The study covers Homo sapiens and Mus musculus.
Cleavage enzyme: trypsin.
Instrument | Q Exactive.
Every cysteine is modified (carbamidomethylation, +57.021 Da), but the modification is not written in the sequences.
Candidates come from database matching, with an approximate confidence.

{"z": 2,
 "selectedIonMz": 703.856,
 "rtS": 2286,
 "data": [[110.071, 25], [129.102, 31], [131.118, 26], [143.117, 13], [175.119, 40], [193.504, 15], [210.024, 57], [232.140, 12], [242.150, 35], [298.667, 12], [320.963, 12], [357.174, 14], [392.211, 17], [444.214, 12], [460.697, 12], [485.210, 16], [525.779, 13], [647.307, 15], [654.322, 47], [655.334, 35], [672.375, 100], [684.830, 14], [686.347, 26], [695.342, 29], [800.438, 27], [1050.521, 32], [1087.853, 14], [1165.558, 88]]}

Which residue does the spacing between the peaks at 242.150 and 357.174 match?
Here the gap is 115.024, a match for asparagine (N) with deamidation with its residue mass of 115.027.

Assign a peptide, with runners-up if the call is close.
LQN(+0.98)SYQPTNKGR, probability 0.99

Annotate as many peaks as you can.
y1 = 175.119, y2 = 232.140, b2 = 242.150, b3 = 357.174, y7-17(2+) = 392.211, b4 = 444.214, y9(2+) = 525.779, y11(2+) = 647.307, y6 = 672.375, p-17(2+) = 695.342, y7 = 800.438, y9 = 1050.521, y10 = 1165.558